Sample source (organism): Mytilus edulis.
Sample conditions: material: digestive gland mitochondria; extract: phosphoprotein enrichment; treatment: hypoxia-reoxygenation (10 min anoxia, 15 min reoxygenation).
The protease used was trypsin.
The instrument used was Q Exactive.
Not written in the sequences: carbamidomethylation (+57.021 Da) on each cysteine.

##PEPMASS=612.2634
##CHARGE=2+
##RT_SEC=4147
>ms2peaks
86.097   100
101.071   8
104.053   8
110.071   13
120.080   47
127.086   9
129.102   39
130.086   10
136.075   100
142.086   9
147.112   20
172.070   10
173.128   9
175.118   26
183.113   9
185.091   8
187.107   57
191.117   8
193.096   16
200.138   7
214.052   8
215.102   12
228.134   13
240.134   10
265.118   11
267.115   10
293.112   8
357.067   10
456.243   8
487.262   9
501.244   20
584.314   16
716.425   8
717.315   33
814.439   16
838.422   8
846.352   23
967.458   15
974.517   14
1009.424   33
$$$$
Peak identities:
m/z 136.08: imm. Y
m/z 175.12: y1
m/z 187.11: a2
m/z 215.10: b2
m/z 501.24: y3
m/z 717.32: y5
m/z 846.35: y6
m/z 1009.42: y7
Potential peptides:
1) DVYETDYYR [confident, 99%]
PTMs: none
Formula: C55H74N12O20
Monoisotopic mass: 1222.5142 Da
Mass error: -1.6 ppm
Intensity explained: 38%
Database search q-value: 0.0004
Protein: Tyrosine-protein kinase receptor (MEDL_51468, A0A8S3TYS2)
Protein positions: 1237-1245